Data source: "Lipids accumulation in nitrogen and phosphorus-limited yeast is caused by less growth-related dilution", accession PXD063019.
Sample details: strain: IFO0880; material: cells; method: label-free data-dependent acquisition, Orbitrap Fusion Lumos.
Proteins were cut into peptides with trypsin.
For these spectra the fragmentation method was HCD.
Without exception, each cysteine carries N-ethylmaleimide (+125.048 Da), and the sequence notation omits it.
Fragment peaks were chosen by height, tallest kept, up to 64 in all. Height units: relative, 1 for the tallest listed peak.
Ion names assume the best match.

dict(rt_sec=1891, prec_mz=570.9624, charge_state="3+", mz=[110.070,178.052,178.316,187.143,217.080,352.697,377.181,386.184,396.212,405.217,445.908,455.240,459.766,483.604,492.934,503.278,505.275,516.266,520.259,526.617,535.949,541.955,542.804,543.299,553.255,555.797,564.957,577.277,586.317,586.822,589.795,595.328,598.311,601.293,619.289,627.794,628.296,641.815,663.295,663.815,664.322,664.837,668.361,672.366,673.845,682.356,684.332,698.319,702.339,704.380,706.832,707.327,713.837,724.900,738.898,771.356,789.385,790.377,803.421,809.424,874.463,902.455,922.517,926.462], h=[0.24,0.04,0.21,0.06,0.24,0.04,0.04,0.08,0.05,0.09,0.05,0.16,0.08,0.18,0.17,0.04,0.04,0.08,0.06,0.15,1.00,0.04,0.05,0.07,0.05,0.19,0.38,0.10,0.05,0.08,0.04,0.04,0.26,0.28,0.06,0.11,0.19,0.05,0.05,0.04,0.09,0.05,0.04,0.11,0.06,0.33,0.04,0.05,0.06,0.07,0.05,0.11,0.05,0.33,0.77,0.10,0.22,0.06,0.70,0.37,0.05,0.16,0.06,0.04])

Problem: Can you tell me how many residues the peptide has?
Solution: 15 residues.

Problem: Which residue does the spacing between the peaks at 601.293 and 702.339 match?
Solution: Observed 101.046, residue mass 101.048, matched to threonine (T).

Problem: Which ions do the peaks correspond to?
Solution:
- imm(H), 110.070
- y2-H2O, 217.080
- b7-H2O++, 386.184
- y7-H2O++, 396.212
- y7++, 405.217
- y9++, 505.275
- y5, 516.266
- b9++, 520.259
- y10++, 555.797
- parent-H2O+++, 564.957
- b10-NH3++, 589.795
- b10++, 598.311
- b5, 601.293
- y6, 672.366
- b12-NH3++, 673.845
- b12++, 682.356
- b6-H2O, 684.332
- b6, 702.339
- b13++, 738.898
- b7-H2O, 771.356
- b14++, 803.421
- y7, 809.424
- a8, 874.463
- b8, 902.455
- y8, 922.517

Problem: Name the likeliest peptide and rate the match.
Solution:
- LRESDTSLHRPALES (prob. 99%)

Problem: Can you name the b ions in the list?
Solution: b5, b6, b8, b9, b10, b12, b13 and b14.

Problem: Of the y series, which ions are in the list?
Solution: y5, y6, y7, y8, y9 and y10.

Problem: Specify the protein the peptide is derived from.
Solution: 26S proteasome regulatory subunit RPN1 (RHTO0S_01e03620g, A0A061ADM6, Rhodotorula toruloides), residues 63 to 77; it is shared, with other genes numbering 2.